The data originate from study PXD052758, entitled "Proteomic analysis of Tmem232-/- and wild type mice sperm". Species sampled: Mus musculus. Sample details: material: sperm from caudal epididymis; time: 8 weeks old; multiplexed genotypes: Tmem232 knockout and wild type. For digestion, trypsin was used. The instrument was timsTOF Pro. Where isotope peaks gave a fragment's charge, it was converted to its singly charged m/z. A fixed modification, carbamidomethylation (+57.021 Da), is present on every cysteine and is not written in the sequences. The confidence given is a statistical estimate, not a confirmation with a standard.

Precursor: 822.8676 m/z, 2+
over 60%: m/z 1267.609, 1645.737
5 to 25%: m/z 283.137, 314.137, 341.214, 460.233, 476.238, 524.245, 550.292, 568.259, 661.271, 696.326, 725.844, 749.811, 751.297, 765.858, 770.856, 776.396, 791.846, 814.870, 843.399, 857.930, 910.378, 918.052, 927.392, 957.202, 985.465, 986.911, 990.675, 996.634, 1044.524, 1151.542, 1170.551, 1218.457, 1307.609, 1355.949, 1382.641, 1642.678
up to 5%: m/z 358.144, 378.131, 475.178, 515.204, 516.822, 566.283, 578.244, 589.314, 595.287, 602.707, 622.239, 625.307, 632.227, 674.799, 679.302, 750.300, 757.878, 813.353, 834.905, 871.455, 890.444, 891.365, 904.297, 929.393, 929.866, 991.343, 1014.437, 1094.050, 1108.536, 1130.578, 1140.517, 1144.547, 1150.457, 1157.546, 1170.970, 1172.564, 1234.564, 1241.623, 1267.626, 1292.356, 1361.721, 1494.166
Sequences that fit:
- DFDPGQDTYQHPPK - 0.55
Measured neutral mass: 1643.721 Da
Fragment assignments: 341.21: y3, 985.47: y8, 1170.55: y10, 1267.61: y11, 1382.64: y12, 378.13: b3, 475.18: b4, 749.81: b13(2+), 589.31: y5-NH3, 625.31: y11-H2O(2+), 283.14: int PGQ